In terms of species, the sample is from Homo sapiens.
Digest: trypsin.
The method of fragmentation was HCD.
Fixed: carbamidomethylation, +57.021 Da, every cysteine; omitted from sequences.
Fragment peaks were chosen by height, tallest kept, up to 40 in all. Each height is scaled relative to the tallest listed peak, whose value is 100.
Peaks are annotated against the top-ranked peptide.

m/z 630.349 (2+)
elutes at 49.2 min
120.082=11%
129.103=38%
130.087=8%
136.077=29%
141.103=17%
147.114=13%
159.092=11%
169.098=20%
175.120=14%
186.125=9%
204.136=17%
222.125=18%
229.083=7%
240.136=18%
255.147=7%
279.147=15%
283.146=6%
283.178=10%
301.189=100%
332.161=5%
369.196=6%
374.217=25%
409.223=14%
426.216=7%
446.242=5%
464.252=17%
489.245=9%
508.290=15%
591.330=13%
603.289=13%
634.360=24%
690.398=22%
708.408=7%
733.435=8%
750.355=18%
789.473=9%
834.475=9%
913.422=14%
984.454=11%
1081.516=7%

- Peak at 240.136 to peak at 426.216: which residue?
  The residue mass of tryptophan (W) is 186.079, which matches the gap of 186.080.

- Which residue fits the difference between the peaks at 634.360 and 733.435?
  With a residue mass of 99.068, valine (V) matches the gap of 99.075.

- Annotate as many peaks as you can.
  147.11 [y1]; 204.14 [y2]; 301.19 [y3]; 464.25 [y4]; 634.36 [y6]; 733.44 [y7]; 834.48 [y8]; 240.14 [b2]; 426.22 [b3]; 129.10 [y1-H2O]; 130.09 [y1-NH3]; 186.13 [y2-H2O]; 283.18 [y3-H2O]; 446.24 [y4-H2O]; 222.13 [b2-H2O]; 136.08 [imm. Y]; 159.09 [imm. W]

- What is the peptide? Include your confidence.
  (pyro)-QKWTVGLYPGK, near certain, 99%